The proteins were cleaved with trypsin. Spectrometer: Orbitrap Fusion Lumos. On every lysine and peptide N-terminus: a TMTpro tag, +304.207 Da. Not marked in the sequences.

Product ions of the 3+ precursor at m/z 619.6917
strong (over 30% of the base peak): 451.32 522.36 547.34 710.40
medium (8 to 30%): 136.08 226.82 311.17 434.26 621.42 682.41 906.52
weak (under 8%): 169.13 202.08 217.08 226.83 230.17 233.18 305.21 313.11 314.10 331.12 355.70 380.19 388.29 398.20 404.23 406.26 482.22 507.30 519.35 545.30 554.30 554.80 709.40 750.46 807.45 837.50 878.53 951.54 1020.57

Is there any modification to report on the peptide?
No, none.

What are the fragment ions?
mz,ion
451.32,y1
522.36,y2
621.42,y3
750.46,y4
837.50,y5
951.54,y6
434.26,b1
547.34,b2
710.40,b3
807.45,b4
906.52,b5
1020.57,b6
406.26,a1
519.35,a2
682.41,a3
878.53,a5
202.08,int(NS)
217.08,int(SE)
311.17,int(PVN)
313.11,int(NSE-H2O)
331.12,int(NSE)
398.20,int(PVNS)
136.08,imm(Y)
305.21,tag ion

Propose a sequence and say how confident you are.
ELYPVNSEVAK - firm

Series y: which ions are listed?
y1, y2, y3, y4, y5 and y6.